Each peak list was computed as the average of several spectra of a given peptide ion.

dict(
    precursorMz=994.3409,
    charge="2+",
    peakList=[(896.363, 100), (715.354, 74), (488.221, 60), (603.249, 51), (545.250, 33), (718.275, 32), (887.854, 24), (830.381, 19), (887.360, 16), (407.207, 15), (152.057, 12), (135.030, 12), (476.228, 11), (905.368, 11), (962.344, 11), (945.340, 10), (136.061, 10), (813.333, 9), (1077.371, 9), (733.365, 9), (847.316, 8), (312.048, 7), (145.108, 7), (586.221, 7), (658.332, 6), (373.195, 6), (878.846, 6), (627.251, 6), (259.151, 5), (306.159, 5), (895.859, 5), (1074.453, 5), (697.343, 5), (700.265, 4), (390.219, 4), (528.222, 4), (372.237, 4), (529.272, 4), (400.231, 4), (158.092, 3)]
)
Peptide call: (+144.10)-NNDDDEDDGIS(+79.97)S(+79.97)TMR
Conf.: probable, 95%
Alternatives: nothing close
Chemical formula: C66[13C]3H112N21[15N]O40P2S; Calculated monoisotopic mass: 1986.6673 Da; Share of listed intensity explained: 38%
Annotated peaks:
  145.11 whole tag
  158.09 y1-NH3
  259.15 b1
  306.16 y2
  373.20 b2
  407.21 y3
  476.23 y4-H3PO4
  488.22 b3
  586.22 b4-NH3
  603.25 b4
  700.27 b5-H2O
  718.28 b5
  813.33 y7-H3PO4
  847.32 b6
  962.34 b7
  1077.37 b8

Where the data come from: The sample analysed here came from Plasmodium falciparum. Fragment ions were generated by HCD.